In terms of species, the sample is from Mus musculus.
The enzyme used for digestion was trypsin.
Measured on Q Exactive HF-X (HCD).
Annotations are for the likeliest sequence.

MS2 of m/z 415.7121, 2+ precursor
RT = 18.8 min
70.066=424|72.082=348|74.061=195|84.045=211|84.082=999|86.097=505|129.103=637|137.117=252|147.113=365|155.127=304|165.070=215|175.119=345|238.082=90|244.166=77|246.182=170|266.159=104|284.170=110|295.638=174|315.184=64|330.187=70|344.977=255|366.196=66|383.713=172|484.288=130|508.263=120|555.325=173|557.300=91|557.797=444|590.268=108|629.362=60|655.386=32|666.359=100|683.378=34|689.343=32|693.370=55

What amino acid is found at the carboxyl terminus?
Lysine [K].

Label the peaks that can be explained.
m/z 155.127: y1
m/z 284.170: y2
m/z 484.288: y4
m/z 555.325: y5
m/z 683.378: y6
m/z 137.117: y1-H2O
m/z 266.159: y2-H2O
m/z 666.359: y6-NH3
m/z 383.713: p-CH4SO++
m/z 84.045: immonium E-H2O
m/z 86.097: immonium L/I

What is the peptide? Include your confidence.
M(ox)QASIEK(+8)
Assignment confidence: near certain